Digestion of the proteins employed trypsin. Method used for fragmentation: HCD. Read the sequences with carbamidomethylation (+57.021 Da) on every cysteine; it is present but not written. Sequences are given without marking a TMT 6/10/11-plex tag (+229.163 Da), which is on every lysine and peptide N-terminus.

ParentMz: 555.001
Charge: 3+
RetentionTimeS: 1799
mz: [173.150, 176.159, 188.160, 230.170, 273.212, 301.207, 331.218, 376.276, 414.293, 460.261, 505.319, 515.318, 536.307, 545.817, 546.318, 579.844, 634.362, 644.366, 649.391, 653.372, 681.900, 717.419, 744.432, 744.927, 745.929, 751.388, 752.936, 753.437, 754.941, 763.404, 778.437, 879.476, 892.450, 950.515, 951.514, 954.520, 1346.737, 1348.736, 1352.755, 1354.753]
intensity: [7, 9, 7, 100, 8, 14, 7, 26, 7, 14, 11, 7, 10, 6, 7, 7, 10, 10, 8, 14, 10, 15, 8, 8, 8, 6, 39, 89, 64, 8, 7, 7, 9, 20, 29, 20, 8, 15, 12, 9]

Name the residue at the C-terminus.
Lysine (K).

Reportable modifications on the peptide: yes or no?
Modifications to report: none.

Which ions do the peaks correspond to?
y1 +K at 376.276, y2 +E at 505.319, y3 +E at 634.362, y4 +E at 763.404, y5 +E at 892.450, y7(2+) +LK at 681.900, b1 +A at 301.207, b2 +L at 414.293, b5(2+) +KEE at 515.318, b6(2+) +E at 579.844, b7(2+) +E at 644.366, a1 at 273.212, tag ion at 230.170

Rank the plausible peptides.
ALKEEEEK - 99%

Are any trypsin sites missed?
The peptide has 1, after K3.

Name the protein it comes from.
Ribonucleoside-diphosphate reductase large subunit (Rrm1, P07742, Mus musculus), residues 763 to 770.

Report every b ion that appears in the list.
b1, b2, b5, b6 and b7.

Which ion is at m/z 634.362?
The ion at m/z 634.362 is y3, corresponding to the last 3 residues (EEK), charge 1+.